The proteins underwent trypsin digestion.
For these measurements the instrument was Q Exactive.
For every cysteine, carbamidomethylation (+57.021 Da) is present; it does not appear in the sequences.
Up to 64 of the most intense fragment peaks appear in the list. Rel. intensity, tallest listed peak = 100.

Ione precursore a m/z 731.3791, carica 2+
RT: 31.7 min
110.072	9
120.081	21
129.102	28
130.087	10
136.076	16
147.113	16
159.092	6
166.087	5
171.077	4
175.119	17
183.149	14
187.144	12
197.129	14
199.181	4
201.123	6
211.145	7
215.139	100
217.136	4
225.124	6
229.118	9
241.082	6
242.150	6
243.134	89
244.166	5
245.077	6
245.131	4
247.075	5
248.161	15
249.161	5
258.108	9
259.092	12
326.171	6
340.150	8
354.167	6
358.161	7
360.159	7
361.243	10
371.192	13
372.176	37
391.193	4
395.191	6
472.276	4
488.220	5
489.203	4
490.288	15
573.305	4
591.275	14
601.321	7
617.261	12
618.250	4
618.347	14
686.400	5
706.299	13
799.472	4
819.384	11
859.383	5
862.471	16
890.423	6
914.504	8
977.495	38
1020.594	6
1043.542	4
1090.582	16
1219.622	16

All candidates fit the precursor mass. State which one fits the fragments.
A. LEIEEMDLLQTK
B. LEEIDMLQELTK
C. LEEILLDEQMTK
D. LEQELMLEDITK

LEEIDMLQELTK, choice B. b and y ions matched in the spectrum: 5 for A, 11 for B, 7 for C and 6 for D.

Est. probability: 0.99
Fragment assignments: 147.11 is y1; 248.16 is y2; 361.24 is y3; 490.29 is y4; 618.35 is y5; 862.47 is y7; 977.50 is y8; 1090.58 is y9; 1219.62 is y10; 243.13 is b2; 372.18 is b3; 129.10 is y1-H2O; 130.09 is y1-NH3; 472.28 is y4-H2O; 601.32 is y5-NH3; 225.12 is b2-H2O; 354.17 is b3-H2O; 215.14 is a2; 201.12 is int. ID-CO; 217.14 is int. ML-CO; 229.12 is int. ID; 241.08 is int. EE-H2O; 242.15 is int. LQ; 245.13 is int. ML; 247.08 is int. DM; 258.11 is int. QE; 259.09 is int. EE; 340.15 is int. EID-H2O; 358.16 is int. EID; 360.16 is int. IDM; 371.19 is int. LQE; 488.22 is int. DMLQ; 489.20 is int. EIDM